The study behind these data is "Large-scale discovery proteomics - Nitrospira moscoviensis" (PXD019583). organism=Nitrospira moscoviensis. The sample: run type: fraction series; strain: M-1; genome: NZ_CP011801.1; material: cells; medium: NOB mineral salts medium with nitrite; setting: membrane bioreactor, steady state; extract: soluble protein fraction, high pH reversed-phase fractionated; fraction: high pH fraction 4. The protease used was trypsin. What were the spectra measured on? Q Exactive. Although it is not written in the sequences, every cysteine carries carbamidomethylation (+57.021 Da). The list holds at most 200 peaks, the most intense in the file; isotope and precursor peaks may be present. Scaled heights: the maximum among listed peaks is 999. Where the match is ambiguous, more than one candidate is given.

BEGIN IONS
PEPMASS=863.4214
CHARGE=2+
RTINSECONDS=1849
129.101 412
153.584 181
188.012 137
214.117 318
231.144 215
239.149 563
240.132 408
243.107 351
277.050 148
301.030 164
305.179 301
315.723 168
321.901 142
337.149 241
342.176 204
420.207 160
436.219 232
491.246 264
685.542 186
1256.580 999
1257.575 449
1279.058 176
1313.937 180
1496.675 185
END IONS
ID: VNQKPTTMTSFADGTK
P(correct): 90%
Alternative assignments: none in contention
Calculated monoisotopic mass: 1724.8403 Da
Error: -7.0 ppm
Intensity explained: 46%
Protein: Oxidoreductase domain protein (NITMOv2_3407, A0A0K2GG17)
Protein positions: 205-220
Precursor neutral mass: 1724.828 Da
Order taken from the database: V1-N2, P5-F11, G14-K16
Fragment ions:
305.179	y3
420.207	y4
491.246	y5
1256.580	y12
214.117	b2
342.176	b3
129.101	y1-H2O
1257.575	y12 isotope